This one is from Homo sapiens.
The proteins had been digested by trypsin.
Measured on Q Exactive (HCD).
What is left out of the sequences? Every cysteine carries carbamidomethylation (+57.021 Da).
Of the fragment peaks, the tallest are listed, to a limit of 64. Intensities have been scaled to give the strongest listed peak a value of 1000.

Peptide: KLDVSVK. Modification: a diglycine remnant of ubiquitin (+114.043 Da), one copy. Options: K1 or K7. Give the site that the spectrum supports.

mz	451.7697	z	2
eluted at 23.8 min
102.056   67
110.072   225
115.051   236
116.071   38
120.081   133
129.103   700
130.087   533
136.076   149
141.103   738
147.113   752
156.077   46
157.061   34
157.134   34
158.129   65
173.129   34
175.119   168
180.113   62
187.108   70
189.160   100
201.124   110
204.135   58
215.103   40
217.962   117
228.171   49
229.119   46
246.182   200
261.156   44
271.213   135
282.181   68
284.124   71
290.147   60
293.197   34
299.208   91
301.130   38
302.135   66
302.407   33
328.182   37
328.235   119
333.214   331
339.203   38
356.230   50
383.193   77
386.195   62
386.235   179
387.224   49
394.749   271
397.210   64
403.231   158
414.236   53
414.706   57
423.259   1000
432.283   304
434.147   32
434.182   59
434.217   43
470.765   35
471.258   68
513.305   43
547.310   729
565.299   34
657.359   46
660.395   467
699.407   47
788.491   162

The fragment evidence, y1 at 147.113, y5 at 547.310 and y6 at 660.395, agrees with K1 but not with K7. K1 is the site: K(gg)LDVSVK.

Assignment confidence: high
Peak annotations: 129.103 y1-H2O, 130.087 y1-NH3, 147.113 y1, 228.171 y2-H2O, 246.182 y2, 284.124 int. DVS-H2O, 302.135 int. DVS, 328.235 a2, 333.214 y3, 339.203 b2-NH3, 356.230 b2, 432.283 y4, 471.258 b3, 547.310 y5, 657.359 b5, 660.395 y6